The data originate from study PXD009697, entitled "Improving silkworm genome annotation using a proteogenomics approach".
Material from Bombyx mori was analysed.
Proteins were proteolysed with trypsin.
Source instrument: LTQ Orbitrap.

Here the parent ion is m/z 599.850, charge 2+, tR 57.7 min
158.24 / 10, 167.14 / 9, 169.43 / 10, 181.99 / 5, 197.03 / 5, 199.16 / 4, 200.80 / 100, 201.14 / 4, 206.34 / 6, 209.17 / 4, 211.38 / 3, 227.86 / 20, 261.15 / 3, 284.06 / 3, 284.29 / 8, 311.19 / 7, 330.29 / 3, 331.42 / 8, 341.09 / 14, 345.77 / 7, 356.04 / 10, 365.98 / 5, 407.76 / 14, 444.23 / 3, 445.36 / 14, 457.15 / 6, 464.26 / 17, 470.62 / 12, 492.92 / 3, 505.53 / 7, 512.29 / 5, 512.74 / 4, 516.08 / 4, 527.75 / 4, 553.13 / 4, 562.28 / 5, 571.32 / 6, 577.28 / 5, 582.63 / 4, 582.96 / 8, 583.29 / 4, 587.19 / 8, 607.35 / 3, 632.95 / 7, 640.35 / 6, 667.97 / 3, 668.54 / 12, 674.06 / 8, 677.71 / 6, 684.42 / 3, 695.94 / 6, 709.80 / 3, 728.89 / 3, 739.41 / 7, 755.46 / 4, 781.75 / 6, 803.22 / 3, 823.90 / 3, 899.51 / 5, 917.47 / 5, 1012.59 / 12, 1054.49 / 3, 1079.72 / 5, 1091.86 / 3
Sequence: GMAALALTGLLPA (confidence 30%); alternatively something else (confidence 70%)
Peaks accounted for: 444.23: b5, 684.42: y7, 755.46: y8, 899.51: b10, 1012.59: b11